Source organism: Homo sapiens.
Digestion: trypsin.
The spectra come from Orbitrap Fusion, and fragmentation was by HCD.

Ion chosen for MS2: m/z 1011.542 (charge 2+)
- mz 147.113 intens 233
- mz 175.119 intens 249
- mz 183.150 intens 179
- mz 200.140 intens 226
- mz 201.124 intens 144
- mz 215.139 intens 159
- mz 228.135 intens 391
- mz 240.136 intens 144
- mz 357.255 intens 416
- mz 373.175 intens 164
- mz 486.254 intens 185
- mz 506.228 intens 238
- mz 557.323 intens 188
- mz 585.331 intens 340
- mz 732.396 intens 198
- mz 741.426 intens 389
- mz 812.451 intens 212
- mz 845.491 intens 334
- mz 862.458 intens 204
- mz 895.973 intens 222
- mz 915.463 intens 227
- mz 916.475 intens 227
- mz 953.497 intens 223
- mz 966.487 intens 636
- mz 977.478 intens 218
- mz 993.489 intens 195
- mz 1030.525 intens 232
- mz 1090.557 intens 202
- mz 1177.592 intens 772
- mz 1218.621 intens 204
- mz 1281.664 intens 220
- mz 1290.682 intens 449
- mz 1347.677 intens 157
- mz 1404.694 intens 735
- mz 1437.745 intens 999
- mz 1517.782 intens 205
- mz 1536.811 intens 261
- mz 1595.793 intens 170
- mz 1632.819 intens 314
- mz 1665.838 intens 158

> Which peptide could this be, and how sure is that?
{"KEDLVFIFW(+31.99)APESAPLK": "90%"}

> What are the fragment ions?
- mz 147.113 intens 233 y1
- mz 175.119 intens 249 none
- mz 183.150 intens 179 none
- mz 200.140 intens 226 none
- mz 201.124 intens 144 none
- mz 215.139 intens 159 none
- mz 228.135 intens 391 none
- mz 240.136 intens 144 b2-H2O
- mz 357.255 intens 416 y3
- mz 373.175 intens 164 b3
- mz 486.254 intens 185 b4
- mz 506.228 intens 238 none
- mz 557.323 intens 188 none
- mz 585.331 intens 340 b5
- mz 732.396 intens 198 b6
- mz 741.426 intens 389 y7
- mz 812.451 intens 212 y8
- mz 845.491 intens 334 b7
- mz 862.458 intens 204 none
- mz 895.973 intens 222 none
- mz 915.463 intens 227 none
- mz 916.475 intens 227 none
- mz 953.497 intens 223 none
- mz 966.487 intens 636 none
- mz 977.478 intens 218 none
- mz 993.489 intens 195 none
- mz 1030.525 intens 232 y9
- mz 1090.557 intens 202 none
- mz 1177.592 intens 772 y10
- mz 1218.621 intens 204 none
- mz 1281.664 intens 220 b10
- mz 1290.682 intens 449 y11
- mz 1347.677 intens 157 none
- mz 1404.694 intens 735 none
- mz 1437.745 intens 999 y12
- mz 1517.782 intens 205 none
- mz 1536.811 intens 261 y13
- mz 1595.793 intens 170 none
- mz 1632.819 intens 314 none
- mz 1665.838 intens 158 b14

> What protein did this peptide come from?
Cofilin-1 (CFL1, P23528), residues 96 to 112 (not unique: other genes encoding it, 1).

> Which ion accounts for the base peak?
m/z 1437.745 is labelled y12, which refers to the last 12 residues (FIFWAPESAPLK), charge 1+.

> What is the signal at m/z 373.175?
That's b3 at m/z 373.175, in other words the first 3 residues (KED), charge 1+.

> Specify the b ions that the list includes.
b3, b4, b5, b6, b7, b10 and b14.